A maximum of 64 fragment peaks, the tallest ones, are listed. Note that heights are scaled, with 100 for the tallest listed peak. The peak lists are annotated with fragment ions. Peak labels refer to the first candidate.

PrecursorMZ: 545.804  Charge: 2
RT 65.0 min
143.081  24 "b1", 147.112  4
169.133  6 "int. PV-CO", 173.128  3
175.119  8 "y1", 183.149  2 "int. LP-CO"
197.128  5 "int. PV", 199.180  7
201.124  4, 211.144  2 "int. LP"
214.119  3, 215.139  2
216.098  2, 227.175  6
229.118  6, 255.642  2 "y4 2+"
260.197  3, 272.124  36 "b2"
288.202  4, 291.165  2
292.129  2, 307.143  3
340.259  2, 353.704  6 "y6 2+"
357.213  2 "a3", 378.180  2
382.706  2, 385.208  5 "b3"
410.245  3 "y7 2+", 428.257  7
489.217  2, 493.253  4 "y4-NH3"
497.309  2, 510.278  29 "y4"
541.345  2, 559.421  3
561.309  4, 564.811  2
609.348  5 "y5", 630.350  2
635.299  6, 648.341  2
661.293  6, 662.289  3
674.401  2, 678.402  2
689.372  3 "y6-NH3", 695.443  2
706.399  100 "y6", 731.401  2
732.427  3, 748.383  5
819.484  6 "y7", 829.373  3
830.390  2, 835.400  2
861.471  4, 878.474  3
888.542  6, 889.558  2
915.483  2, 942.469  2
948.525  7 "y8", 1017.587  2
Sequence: (+43.01)-VELPVPTHR
Certainty: almost certain
Other possibilities: none
Modifications: carbamylation on the N-terminus
Chemical formula: C48H79N15O14
Calculated mass: 1089.5931 Da
Share of listed intensity explained: 65%
Bonds covered: 6 of 8
From protein: Large ribosomal subunit protein uL4m (MRPL4, Q9BYD3)
Location: 51-59
Neutral mass: 1089.593 Da
Residues whose order the peaks leave open: P6-H8

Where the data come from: Species sampled: Homo sapiens. The digesting enzyme was trypsin. The spectra were recorded with HCD fragmentation.